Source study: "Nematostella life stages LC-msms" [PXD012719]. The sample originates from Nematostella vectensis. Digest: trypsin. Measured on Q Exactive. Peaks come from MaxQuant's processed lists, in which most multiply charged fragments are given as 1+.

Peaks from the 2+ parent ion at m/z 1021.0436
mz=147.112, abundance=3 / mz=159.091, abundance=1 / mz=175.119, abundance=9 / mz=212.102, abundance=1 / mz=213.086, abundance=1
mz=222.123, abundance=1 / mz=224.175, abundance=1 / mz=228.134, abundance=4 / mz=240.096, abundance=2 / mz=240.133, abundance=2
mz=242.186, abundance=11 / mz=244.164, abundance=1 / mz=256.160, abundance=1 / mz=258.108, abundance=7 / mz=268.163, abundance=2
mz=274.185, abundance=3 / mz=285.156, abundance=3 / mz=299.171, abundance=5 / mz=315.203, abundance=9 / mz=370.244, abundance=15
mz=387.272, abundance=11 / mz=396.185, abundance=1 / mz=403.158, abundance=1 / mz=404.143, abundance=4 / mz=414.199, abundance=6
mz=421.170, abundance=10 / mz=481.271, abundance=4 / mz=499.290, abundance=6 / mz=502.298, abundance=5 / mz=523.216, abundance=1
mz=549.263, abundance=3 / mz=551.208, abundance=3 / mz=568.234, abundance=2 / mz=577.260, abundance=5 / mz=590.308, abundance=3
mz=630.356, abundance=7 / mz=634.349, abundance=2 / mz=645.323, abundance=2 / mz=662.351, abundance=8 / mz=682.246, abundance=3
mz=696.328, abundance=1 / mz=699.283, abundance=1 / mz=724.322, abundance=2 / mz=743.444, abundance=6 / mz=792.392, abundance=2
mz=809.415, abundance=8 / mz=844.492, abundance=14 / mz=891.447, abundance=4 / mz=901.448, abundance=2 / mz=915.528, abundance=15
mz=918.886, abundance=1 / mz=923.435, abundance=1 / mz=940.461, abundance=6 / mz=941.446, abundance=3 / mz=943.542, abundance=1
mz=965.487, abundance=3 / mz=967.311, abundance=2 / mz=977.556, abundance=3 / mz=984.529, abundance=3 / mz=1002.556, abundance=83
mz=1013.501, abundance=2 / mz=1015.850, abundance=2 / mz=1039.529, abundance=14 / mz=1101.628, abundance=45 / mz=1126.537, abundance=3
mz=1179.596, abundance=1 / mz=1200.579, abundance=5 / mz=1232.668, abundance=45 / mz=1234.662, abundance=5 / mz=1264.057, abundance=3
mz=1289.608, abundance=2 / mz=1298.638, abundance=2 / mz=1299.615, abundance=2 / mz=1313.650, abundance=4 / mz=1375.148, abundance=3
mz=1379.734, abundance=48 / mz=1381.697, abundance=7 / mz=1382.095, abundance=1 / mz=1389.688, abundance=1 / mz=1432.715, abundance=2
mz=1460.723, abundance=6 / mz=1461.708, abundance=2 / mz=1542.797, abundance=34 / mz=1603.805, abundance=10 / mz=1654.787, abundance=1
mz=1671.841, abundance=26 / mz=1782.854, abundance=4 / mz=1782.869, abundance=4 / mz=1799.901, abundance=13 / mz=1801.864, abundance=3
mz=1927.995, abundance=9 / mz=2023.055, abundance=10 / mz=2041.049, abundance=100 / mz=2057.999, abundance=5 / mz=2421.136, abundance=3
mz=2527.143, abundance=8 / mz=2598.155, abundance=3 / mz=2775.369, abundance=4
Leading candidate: LKQEYFMVSATLQDIVR [very high, 99%]
Modified residues: none
Molecular formula: C92H149N23O27S
Calculated monoisotopic mass: 2040.0714 Da
Intensity explained: 62%
Bonds covered: 16 of 16
Measured neutral mass: 2040.073 Da
Residues whose order the peaks leave open: none
Assignments:
1002.556  y9
1379.734  y12
1101.628  y10
1232.668  y11
1542.797  y13
1671.841  y14
915.528  y8
370.244  b3
1039.529  b8
844.492  y7
1799.901  y15
387.272  y3
242.186  b2
421.170  int QEY
175.119  y1
1927.995  y16
809.415  b6
662.351  b5
630.356  y5
258.108  int QE
499.290  b4
940.461  b7
743.444  y6
502.298  y4
891.447  y15-H2O++
1782.869  y15-NH3
549.263  int KQEY
274.185  y2
240.096  int QE-H2O
792.392  b6-NH3
645.323  b5-NH3
1298.638  b11
1179.596  b10-H2O
224.175  b2-H2O
403.158  int QEY-H2O
923.435  b7-NH3